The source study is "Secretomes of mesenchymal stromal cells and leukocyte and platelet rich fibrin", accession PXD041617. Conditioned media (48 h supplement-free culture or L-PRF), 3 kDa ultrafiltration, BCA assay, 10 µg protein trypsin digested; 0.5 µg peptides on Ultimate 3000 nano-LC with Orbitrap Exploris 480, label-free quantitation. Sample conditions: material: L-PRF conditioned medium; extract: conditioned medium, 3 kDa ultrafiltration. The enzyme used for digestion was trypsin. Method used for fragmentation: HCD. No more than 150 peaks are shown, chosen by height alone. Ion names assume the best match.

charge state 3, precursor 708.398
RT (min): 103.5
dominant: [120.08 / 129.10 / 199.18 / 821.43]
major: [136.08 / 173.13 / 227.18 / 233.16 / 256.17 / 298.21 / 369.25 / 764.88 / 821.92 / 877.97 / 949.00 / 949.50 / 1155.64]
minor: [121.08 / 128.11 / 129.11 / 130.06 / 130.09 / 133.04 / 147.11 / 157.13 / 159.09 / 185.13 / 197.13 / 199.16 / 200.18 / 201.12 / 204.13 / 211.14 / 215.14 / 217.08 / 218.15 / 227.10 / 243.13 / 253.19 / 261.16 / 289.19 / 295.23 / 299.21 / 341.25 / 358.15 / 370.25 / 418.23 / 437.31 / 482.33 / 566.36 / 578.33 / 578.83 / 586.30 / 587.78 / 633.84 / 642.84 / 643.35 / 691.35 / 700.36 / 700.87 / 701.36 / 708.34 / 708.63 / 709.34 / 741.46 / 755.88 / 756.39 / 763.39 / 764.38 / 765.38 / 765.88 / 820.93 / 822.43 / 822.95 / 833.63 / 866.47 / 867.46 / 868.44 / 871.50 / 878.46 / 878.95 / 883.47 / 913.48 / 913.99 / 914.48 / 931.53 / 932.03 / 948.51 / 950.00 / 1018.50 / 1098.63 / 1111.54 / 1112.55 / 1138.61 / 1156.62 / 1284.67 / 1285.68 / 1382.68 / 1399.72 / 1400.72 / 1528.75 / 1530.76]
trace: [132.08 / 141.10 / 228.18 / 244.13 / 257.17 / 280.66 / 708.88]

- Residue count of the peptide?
  Residues: 21.

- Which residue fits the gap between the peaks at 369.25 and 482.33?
  The spacing comes out at 113.08. That corresponds to leucine or isoleucine (L/I), residue mass 113.08.

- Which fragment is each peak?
  199.18 a2, 129.10 y1-H2O, 821.43 y16++, 227.18 b2, 949.00 y19++, 298.21 b3, 764.88 y15++, 256.17 int. LAA, 821.92 y16++ M+1, 949.50 y19++ M+1, 369.25 b4, 877.97 y17++, 1155.64 y12, 765.38 y15++ M+1, 950.00 y19++ M+2, 147.11 y1, 700.36 y14++, 822.43 y16++ M+2, 913.48 y18++, 289.19 y3, 642.84 y13++, 218.15 y2, 1399.72 y14, 157.13 int. LA-CO, 341.25 a4, 185.13 int. LA, 482.33 b5, 130.09 y1-NH3, 418.23 y4, 215.14 int. LE-CO, 200.18 a2 M+1, 1528.75 y15, 129.11 immonium R, 211.14 int. PL, 243.13 int. LE, 578.33 y12++, 755.88 y15-H2O++, 201.12 y2-NH3, 700.87 y14++ M+1, 1285.68 y13 M+1, 691.35 y14-H2O++, 1400.72 y14 M+1, 1284.67 y13, 1098.63 y11, 1382.68 y14-NH3, 1138.61 y12-NH3, 633.84 y13-H2O++, 370.25 b4 M+1, 741.46 y7, 578.83 y12++ M+1, 228.18 b2 M+1

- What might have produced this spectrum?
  {"LLAALLEDEGGSGRPLLQ(+0.98)AAK": "99%"}

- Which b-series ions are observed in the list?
  b2, b3, b4 and b5.